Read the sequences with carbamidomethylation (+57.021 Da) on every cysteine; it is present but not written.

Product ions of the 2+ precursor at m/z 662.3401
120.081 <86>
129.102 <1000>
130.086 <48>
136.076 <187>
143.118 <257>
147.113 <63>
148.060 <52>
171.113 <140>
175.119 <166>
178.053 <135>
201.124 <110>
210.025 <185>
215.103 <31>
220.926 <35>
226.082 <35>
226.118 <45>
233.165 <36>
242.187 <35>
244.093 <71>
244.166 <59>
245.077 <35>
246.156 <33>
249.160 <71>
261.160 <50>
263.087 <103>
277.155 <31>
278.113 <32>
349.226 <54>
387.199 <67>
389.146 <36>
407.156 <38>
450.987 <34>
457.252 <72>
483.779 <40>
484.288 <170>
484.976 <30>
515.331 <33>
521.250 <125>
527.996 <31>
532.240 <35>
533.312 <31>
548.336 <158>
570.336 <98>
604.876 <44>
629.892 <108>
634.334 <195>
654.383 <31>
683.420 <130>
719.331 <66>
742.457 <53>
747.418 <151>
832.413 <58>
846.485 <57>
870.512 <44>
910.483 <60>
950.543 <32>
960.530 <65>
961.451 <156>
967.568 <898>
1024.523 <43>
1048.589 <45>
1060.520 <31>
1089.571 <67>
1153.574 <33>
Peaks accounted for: 175.119 -> y1+ +R, 246.156 -> y2+ +A, 521.250 -> y4+ +QM[+15.9949], 634.334 -> y5+ +I, 747.418 -> y6+ +L, 910.483 -> y7+ +Y, 1024.523 -> y8+ +N, 1153.574 -> y9+ +E, 171.113 -> b2+ +AV, 457.252 -> y4-CH4SO+, 570.336 -> y5-CH4SO+, 683.420 -> y6-CH4SO+, 846.485 -> y7-CH4SO+, 960.530 -> y8-CH4SO+, 1089.571 -> y9-CH4SO+, 1060.520 -> b9-H2O+, 143.118 -> a2+, 389.146 -> internal-ENY-H2O, 407.156 -> internal-ENY, 136.076 -> immonium Y
Proposed sequence: AVENYLIQM[+15.9949]AR
How sure: firm, 99%
Next best: none
Monoisotopic mass: 1322.6653 Da | Matched intensity: 30% | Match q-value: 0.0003 | Protein match: Programmed cell death protein 5 (PDCD5, O14737) | Protein positions: 69-79 | Species: Homo sapiens
Looks chimeric with: DLKPQNLLINR, 2+, precursor 662.39. Ions: 515.331 -> y4+, 742.457 -> y6+, 870.512 -> y7+, 967.568 -> y8+

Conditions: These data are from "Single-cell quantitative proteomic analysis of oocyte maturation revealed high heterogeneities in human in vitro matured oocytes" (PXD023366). Sample: Homo sapiens. Sample conditions: material: oocyte (single cell); time: metaphase II; treatment: in vivo maturation. Enzymatic digestion was performed using trypsin. Acquisition details: instrument Q Exactive HF, fragmentation HCD.